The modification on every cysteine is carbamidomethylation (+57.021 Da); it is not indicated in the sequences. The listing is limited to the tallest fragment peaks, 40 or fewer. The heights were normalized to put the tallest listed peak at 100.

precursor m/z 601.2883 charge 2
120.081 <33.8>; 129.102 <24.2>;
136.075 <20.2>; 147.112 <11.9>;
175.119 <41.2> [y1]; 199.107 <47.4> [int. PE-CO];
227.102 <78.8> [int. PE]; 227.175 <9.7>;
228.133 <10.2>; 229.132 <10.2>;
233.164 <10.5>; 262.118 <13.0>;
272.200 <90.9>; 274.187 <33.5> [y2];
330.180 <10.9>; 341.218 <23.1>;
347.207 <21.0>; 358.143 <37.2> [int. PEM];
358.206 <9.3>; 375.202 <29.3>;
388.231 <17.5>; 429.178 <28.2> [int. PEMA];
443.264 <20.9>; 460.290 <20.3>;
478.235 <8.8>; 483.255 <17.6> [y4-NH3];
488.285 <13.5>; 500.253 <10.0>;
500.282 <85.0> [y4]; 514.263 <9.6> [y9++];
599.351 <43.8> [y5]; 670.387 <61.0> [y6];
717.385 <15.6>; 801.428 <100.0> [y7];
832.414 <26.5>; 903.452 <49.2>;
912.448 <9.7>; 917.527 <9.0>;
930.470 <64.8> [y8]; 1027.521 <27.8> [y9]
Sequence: (+43.01)-MPEMAVPEVR (very high)
Calculated monoisotopic mass: 1200.5631 Da
Precursor mass error: -0.9 ppm
Matched intensity: 56%
Observed mass: 1200.562 Da
Residues the ladder does not order: P7-E8

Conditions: Material from Homo sapiens was analysed. Experimental condition: clinical group: histologically normal; time: adult; material: spinal cord; extract: basic reversed-phase peptide fractionation; method: basic reversed-phase fractionation, LTQ Orbitrap Elite; fraction: 06. Proteins were digested with trypsin. Note that fragmentation was by HCD.